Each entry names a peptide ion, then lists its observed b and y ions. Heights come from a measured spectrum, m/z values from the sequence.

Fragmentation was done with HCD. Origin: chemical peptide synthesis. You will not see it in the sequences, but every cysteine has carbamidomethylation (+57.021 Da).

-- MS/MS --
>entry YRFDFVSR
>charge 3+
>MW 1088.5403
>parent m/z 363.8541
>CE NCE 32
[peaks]
175.119	579 y1
262.151	899 y2
320.172	160 b2
361.219	440 y3
463.746	60 y7++
467.240	30 b3
508.288	100 y4
582.267	999 b4
729.336	120 b5

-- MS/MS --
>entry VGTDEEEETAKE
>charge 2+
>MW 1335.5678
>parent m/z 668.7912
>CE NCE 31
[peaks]
148.060	230 y1
157.097	599 b2
258.145	320 b3
276.155	779 y2
347.193	390 y3
373.172	270 b4
448.240	539 y4
482.709	20 y8++
502.214	110 b5
540.222	30 y9++
577.283	370 y5
590.746	170 y10++
619.257	80 y11++
631.257	60 b6
706.325	549 y6
760.300	50 b7
835.368	659 y7
889.342	50 b8
964.411	589 y8
990.390	40 b9
1061.427	130 b10
1079.438	649 y9
1180.485	360 y10
1237.507	999 y11

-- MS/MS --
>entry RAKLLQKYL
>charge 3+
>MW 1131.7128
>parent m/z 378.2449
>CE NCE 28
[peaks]
132.102	999 y1
228.146	120 b2
235.166	180 b4++
276.163	60 y4++
291.708	150 b5++
295.165	180 y2
356.240	460 b3
419.785	839 b7++
423.260	210 y3
453.295	250 y7++
469.325	370 b4
501.316	919 b8++
551.319	170 y4
582.409	250 b5
664.403	80 y5
710.467	599 b6
838.562	70 b7

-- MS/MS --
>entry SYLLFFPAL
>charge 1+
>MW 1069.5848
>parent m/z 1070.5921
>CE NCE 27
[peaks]
251.103	160 b2
300.192	999 y3
364.187	809 b3
447.260	659 y4
477.271	480 b4
624.339	430 b5
771.408	140 b6

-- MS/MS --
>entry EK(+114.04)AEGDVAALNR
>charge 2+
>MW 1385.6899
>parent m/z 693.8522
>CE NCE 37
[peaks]
175.119	130 y1
289.162	80 y2
372.188	90 b2
402.246	100 y3
443.225	80 b3
473.283	180 y4
544.320	250 y5
643.389	470 y6
758.416	140 y7
815.437	569 y8
944.480	539 y9
1015.517	999 y10

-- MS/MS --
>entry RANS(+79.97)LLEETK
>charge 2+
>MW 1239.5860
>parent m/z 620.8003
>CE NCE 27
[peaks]
147.113	390 y1
228.146	90 b2
248.160	999 y2
342.188	90 b3
377.203	240 y3
506.246	290 y4
547.748	140 b9++
619.330	150 y5
622.271	60 b5
732.414	230 y6
735.355	340 b6
864.398	400 b7
899.412	50 y7
993.440	749 b8
1013.455	90 y8
1094.488	150 b9

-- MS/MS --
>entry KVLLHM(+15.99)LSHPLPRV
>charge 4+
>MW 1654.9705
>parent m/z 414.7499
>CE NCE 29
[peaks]
118.086	40 y1
274.187	20 y2
291.192	669 y5++
296.202	70 b5++
341.255	20 b3
359.208	20 b9+++
359.722	40 y6++
369.720	90 b6++
371.240	999 y3
401.554	120 y10+++
403.238	30 y7++
429.253	20 b11+++
439.248	80 y11+++
454.339	50 b4
459.780	60 y8++
469.778	10 b8++
476.943	210 y12+++
484.324	140 y4
509.966	220 y13+++
533.297	160 y9++
538.308	90 b9++
581.377	430 y5
591.398	20 b5
601.827	150 y10++
658.369	70 y11++
714.911	10 y12++
718.436	20 y6
805.468	20 y7
918.552	10 y8
938.549	20 b8

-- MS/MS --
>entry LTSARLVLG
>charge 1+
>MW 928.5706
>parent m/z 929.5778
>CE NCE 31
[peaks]
215.139	40 b2
302.171	60 b3
373.208	50 b4
529.309	999 b5
557.377	90 y5
628.414	150 y6
642.393	220 b6
715.446	120 y7
741.462	290 b7
854.546	739 b8

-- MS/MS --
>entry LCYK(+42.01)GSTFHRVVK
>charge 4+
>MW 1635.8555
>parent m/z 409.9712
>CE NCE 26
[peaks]
147.113	200 y1
173.128	20 y3++
246.181	40 y2
274.122	669 b2
304.149	40 b4++
319.708	170 y5++
393.243	160 y6++
400.900	30 y10+++
437.185	120 b3
443.767	290 y7++
455.254	160 y11+++
487.283	270 y8++
501.351	40 y4
508.598	280 y12+++
515.793	999 y9++
600.846	270 y10++
607.291	30 b4
638.410	190 y5
785.478	80 y6

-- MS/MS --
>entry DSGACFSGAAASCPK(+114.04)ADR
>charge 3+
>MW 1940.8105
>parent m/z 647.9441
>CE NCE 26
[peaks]
175.119	80 y1
181.095	20 y3++
203.066	170 b2
260.088	260 b3
290.146	40 y2
331.125	340 b4
350.690	310 y5++
361.183	80 y3
430.706	160 y6++
474.222	100 y7++
491.155	130 b5
509.740	120 y8++
545.259	150 y9++
580.777	50 y10++
603.321	50 y4
609.288	280 y11++
638.224	50 b6
652.804	539 y12++
700.374	999 y5
726.338	719 y13++
806.354	769 y14++
841.872	130 y15++
853.315	70 b9
860.404	320 y6
870.383	330 y16++
924.352	100 b10
947.436	619 y7
1018.473	470 y8
1089.511	270 y9
1160.548	60 y10
1217.569	110 y11
1304.601	110 y12

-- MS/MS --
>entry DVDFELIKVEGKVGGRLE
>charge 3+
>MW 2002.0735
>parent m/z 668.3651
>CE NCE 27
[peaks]
148.060	55 y1
215.103	278 b2
330.130	333 b3
408.240	222 y8++
522.296	55 y10++
531.289	278 y5
586.343	222 y11++
606.241	55 b5
630.357	389 y6
642.885	222 y12++
699.427	333 y13++
719.325	55 b6
736.903	55 b13++
763.949	444 y14++
815.473	55 y8
837.483	333 y15++
894.996	999 y16++